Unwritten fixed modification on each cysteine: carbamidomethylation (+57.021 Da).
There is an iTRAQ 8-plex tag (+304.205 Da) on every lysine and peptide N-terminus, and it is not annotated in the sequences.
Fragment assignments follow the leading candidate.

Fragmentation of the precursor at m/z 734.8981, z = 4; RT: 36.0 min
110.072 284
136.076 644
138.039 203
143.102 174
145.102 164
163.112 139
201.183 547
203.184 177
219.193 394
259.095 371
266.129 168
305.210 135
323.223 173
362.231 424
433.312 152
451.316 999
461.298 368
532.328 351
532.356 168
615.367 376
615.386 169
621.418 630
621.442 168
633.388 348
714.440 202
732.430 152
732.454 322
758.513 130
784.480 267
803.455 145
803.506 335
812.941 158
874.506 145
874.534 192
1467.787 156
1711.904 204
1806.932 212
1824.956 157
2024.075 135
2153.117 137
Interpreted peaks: y1 (451.316); Y immonium (136.076); y3 (621.418); b1 (362.231); b2 (461.298); b4 (633.388); b6 (803.506); b5 (732.454); H immonium (110.072); y4 (784.480); b16-H2O (1806.932); b15 (1711.904); b5-H2O (714.440); b7 (874.534); b4-H2O (615.386); b14(2+) (812.941); b16 (1824.956); a2 (433.312); b19 (2153.117); intact tag (305.210); b18 (2024.075)
Leading candidate: GVATVAALDADAHQSLAQEYGIK
ID confidence: 99%
Mods: only the fixed ones
Precursor mass error: -7.9 ppm
Bonds covered: 13 of 22
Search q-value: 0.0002
Protein match: protein disulfide-isomerase (Ahy_A07g031686, A0A445C4N5)
Location: 82-104
Protein's organism: Arachis hypogaea
Measured neutral mass: 2935.563 Da

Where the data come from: The specimen is from Arachis hypogaea. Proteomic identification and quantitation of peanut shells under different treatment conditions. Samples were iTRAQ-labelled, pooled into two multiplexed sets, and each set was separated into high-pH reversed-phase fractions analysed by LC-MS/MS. The sample: run type: fraction series; material: shell; extract: high-pH reversed-phase peptide fraction; itraq channels: mixed treatment conditions. Proteolysis was carried out with trypsin. Measured on TripleTOF 5600.